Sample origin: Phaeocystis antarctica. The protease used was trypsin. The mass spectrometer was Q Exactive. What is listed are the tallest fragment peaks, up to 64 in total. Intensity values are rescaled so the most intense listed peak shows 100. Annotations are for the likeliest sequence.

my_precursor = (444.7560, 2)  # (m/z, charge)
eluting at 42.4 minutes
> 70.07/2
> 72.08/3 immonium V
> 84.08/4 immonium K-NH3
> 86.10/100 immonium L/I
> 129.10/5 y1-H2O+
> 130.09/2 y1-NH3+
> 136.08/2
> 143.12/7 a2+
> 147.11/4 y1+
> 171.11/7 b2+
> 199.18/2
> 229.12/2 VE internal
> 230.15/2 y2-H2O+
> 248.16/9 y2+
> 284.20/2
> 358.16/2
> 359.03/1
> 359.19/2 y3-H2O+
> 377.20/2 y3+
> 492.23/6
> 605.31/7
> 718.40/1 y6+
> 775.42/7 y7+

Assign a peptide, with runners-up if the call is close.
{"LGVELETK": "99%"}

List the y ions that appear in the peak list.
y1, y2, y3, y6 and y7.

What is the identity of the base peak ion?
Ion immonium L/I is the peak at m/z 86.10: the immonium ion of leucine or isoleucine.